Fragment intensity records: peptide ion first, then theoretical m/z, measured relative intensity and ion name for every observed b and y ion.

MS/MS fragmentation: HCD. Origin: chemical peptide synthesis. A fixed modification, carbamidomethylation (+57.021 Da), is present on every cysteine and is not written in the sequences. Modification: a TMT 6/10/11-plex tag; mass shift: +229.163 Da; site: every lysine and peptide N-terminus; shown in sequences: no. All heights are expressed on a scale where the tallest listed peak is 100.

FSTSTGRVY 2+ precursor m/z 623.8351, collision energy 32
182.0812 16 y1
281.1496 12 y2
377.2386 25 b1
464.2707 13 b2
483.7639 100 b7²⁺
494.2722 4 y4
533.2982 16 b8²⁺
565.3184 15 b3
595.3198 5 y5
652.3503 24 b4
682.3519 9 y6
753.3980 17 b5
783.3995 10 y7
810.4195 12 b6
870.4316 32 y8

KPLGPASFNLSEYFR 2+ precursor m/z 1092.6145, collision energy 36
175.1190 13 y1
322.1874 2 y2
485.2507 13 y3
555.3578 4 b7²⁺
587.4281 100 b1
614.2933 2 y4
628.8920 3 b8²⁺
684.4809 4 b2
685.9135 17 b9²⁺
701.3253 4 y5
742.4555 8 b10²⁺
785.9715 5 b11²⁺
797.5649 10 b3
799.4041 2 y14²⁺
814.4094 4 y6
850.4928 8 b12²⁺
854.5864 7 b4
928.4523 3 y7
932.0245 3 b13²⁺
1005.5587 3 b14²⁺
1022.6763 3 b6
1075.5208 4 y8
1109.7083 3 b7
1162.5527 5 y9
1233.5898 2 y10
1256.7767 2 b8
1330.6426 12 y11
1370.8197 2 b9
1387.6641 14 y12
1483.9037 1 b10
1500.7482 3 y13
1597.8009 72 y14
1699.9783 2 b12

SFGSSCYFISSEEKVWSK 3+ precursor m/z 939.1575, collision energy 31
317.2022 16 b1
376.2757 100 y1
463.3078 30 y2
464.2707 9 b2
521.2921 6 b3
553.3604 34 y5²⁺
608.3242 9 b4
617.8817 14 y6²⁺
649.3871 47 y3
695.3562 7 b5
725.9189 14 y8²⁺
748.4555 25 y4
769.4349 20 y9²⁺
825.9770 17 y10²⁺
855.3868 9 b6
899.5112 18 y11²⁺
1018.4501 17 b7
1034.5085 41 b14²⁺
1084.0427 36 b15²⁺
1165.5186 19 b8
1220.5984 24 b17²⁺
1250.1351 18 y17²⁺
1278.6027 17 b9
1537.8627 9 y9

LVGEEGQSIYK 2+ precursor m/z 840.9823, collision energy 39
343.2543 100 b1
376.2757 66 y1
442.3227 46 b2
499.3441 19 b3
539.3391 71 y2
628.3867 38 b4
652.4232 17 y3
739.4551 26 y4
757.4293 24 b5
814.4508 18 b6
867.5137 7 y5
924.5352 29 y6
942.5094 25 b7
1029.5414 31 b8
1053.5778 14 y7
1142.6255 14 b9
1182.6204 7 y8
1239.6418 25 y9
1305.6888 12 b10
1338.7102 20 y10

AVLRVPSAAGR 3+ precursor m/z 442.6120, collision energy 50
175.1190 45 y1
232.1404 7 y2
279.6534 2 y6²⁺
301.2073 100 b1
303.1775 8 y3
335.2341 16 b4²⁺
374.2146 13 y4
400.2757 98 b2
461.2467 26 y5
476.8107 2 b7²⁺
513.3598 26 b3
558.2994 34 y6
657.3679 8 y7

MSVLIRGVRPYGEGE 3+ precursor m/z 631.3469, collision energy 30
148.0604 53 y1
205.0819 100 y2
361.2107 11 b1
391.1460 8 y4
448.2427 10 b2
465.2938 61 b6²⁺
493.8046 8 b7²⁺
543.3387 19 b8²⁺
547.3112 47 b3
616.8228 8 y11²⁺
621.3893 57 b9²⁺
651.2620 60 y6
660.3952 78 b4
766.4150 35 y14²⁺
773.4792 14 b5
807.3632 11 y7
963.4531 42 y9

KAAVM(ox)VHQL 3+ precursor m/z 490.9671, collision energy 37
132.1019 22 y1
260.1605 8 y2
294.2177 4 b1²⁺
329.7362 4 b2²⁺
365.2548 23 b3²⁺
397.2194 9 y3
414.7890 64 b4²⁺
488.3067 100 b5²⁺
537.8409 40 b6²⁺
587.4281 3 b1
606.3704 5 b7²⁺
729.5023 2 b3
828.5707 4 b4
975.6061 4 b5
1074.6746 4 b6

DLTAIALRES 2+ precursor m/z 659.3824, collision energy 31
106.0499 3 y1
235.0925 7 y2
345.1971 90 b1
391.1936 8 y3
458.2812 34 b2
504.2776 7 y4
542.3398 100 b8²⁺
559.3289 26 b3
575.3148 23 y5
606.8611 90 b9²⁺
630.3660 77 b4
688.3988 17 y6
743.4501 63 b5
759.4359 25 y7
814.4872 73 b6
860.4836 28 y8
927.5712 17 b7
973.5677 43 y9

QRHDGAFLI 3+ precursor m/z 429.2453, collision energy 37
120.0811 49 F immonium
132.1019 43 y1
245.1860 6 y2
257.6686 2 b2²⁺
326.1980 4 b3²⁺
358.2288 2 b1
383.7115 54 b4²⁺
412.2223 52 b5²⁺
447.7408 100 b6²⁺
514.3299 5 b2
521.2750 54 b7²⁺
577.8170 3 b8²⁺
651.3888 2 b3
766.4158 4 b4
823.4372 2 b5
894.4743 16 b6
1041.5427 5 b7

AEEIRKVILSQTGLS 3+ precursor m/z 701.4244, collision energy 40
106.0499 20 y1
219.1339 43 y2
301.2073 35 b1
414.7425 8 b5²⁺
430.2499 49 b2
559.2925 100 b3
593.3714 16 b6²⁺
642.9056 53 b7²⁺
699.4477 86 b8²⁺
755.9897 57 b9²⁺
772.4903 27 y12²⁺
799.5057 69 b10²⁺
828.4777 16 b5
837.0116 8 y13²⁺
863.5350 92 b11²⁺
914.0588 29 b12²⁺
942.5696 78 b13²⁺

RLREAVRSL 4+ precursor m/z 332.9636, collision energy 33
132.1019 27 y1
193.6393 35 b1²⁺
219.1339 20 y2
219.1570 30 b3³⁺
250.1813 8 b2²⁺
262.1712 38 b4³⁺
285.8503 32 b5³⁺
315.1943 5 y8³⁺
318.8730 18 b6³⁺
328.2319 15 b3²⁺
370.9068 20 b7³⁺
375.2350 100 y3
392.7532 12 b4²⁺
399.9174 15 b8³⁺
415.7458 38 y7²⁺
428.2717 22 b5²⁺
472.2878 30 y8²⁺
474.3035 52 y4
477.8059 40 b6²⁺
499.3554 8 b2
545.3406 43 y5
674.3832 15 y6